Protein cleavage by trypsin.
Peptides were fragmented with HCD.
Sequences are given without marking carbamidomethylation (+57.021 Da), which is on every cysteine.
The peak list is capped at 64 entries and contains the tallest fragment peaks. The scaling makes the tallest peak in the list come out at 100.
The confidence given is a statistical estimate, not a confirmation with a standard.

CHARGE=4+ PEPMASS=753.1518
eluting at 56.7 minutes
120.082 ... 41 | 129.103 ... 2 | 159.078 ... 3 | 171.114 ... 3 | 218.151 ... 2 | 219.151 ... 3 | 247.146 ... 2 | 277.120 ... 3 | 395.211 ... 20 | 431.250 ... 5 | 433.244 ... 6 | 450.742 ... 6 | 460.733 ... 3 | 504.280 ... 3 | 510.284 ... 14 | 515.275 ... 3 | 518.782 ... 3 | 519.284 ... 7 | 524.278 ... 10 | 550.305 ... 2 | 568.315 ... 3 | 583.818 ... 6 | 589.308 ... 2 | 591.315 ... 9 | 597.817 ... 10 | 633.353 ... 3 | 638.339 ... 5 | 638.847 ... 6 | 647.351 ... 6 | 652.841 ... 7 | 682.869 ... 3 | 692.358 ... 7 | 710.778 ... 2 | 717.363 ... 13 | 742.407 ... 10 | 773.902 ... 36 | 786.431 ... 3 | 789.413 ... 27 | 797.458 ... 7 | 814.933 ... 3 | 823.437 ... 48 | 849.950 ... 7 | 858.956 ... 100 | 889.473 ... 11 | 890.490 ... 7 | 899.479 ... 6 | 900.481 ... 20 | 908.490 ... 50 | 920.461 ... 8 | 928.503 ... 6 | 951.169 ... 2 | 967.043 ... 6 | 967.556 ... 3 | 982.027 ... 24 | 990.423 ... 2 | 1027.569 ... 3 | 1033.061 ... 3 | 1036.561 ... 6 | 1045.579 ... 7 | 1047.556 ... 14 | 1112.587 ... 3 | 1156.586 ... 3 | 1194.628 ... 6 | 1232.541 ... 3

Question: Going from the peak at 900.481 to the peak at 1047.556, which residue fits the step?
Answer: A difference of 147.075 is observed; it matches phenylalanine (F), residue mass 147.068.

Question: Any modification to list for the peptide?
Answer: No, there is none to report.

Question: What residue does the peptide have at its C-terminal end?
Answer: Lysine (K)

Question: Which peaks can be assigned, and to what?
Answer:
y2 218.151
y4 433.244
y5 504.280
y6 591.315
y7 692.358
y8 789.413
y8^2 395.211
y9 920.461
y9^2 460.733
y12^2 652.841
y13^2 717.363
y14^2 773.902
y15^2 823.437
y16^2 858.956
y17^2 908.490
y18^2 982.027
y21^2 1112.587
y27^3 951.169
b2 159.078
b8 786.431
b10 900.481
b10^2 450.742
b11 1047.556
b11^2 524.278
b12 1194.628
b12^2 597.817
b13^2 647.351
b14^2 682.869
b20^2 1045.579
y1-H2O 129.103
y15-NH3^2 814.933
y16-H2O^2 849.950
y17-H2O^2 899.479
b6-H2O 568.315
b11-H2O^2 515.275
b12-NH3^2 589.308
b13-H2O^2 638.339
b20-H2O^2 1036.561
internal VA 171.114
internal FV-CO 219.151
internal FV 247.146
F immonium 120.082

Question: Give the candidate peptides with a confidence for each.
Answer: ASPKTTLSGGFFVAVIERVEMPTSASQAK
Estimated confidence: 0.99

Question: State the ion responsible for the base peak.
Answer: Ion y16^2 is the peak at m/z 858.956: the last 16 residues (AVIERVEMPTSASQAK), charge 2+.